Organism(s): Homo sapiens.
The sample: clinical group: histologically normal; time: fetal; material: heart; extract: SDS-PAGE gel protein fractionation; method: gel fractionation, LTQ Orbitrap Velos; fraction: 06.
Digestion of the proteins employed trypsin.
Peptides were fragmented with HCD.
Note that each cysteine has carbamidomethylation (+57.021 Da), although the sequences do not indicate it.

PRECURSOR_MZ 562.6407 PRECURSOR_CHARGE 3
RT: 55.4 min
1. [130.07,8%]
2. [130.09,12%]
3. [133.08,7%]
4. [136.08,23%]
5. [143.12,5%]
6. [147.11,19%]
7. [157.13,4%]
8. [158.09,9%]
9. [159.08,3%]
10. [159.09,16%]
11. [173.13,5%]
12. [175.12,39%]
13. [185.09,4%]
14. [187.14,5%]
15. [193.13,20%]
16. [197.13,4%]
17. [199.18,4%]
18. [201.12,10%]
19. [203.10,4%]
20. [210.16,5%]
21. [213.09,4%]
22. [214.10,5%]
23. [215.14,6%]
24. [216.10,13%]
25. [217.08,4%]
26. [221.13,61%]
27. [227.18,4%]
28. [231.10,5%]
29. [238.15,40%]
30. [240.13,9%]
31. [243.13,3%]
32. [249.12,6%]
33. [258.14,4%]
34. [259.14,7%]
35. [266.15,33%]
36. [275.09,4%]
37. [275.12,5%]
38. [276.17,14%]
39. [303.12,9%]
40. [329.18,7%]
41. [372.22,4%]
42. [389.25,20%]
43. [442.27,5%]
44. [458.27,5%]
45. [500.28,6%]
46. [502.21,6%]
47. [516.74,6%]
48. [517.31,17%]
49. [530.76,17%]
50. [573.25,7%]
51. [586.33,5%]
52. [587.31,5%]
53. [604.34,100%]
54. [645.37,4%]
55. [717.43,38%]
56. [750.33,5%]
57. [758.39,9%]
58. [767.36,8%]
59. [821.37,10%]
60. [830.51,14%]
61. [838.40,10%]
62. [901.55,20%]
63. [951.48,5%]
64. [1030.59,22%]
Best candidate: (ac)-QLDEKEALISQLTR
Confidence: 0.99
PTMs: acetylation on the N-terminus | Share of listed intensity explained: 58% | Cleavages seen: 9 of 13 | Organism: Homo sapiens | Neutral mass: 1684.900 Da | Residues the ladder does not order: Q1-K5
Interpreted peaks:
y1-NH3 158.09
internal-IS-CO 173.13
y1 175.12
internal-LT-CO 187.14
internal-LT-H2O 197.13
internal-LI-CO 199.18
internal-IS 201.12
internal-LT 215.14
internal-SQ 216.10
internal-LI 227.18
internal-EK-H2O 240.13
internal-EK 258.14
y2-NH3 259.14
b2-H2O 266.15
y2 276.17
internal-KEA 329.18
y3-NH3 372.22
y3 389.25
y8-H2O²⁺ 442.27
y4-NH3 500.28
internal-DEKE 502.21
y4 517.31
y5-H2O 586.33
y5-NH3 587.31
y5 604.34
y6 717.43
b6-H2O 767.36
y7 830.51
b7-H2O 838.40
y8 901.55
b8-H2O 951.48
y9 1030.59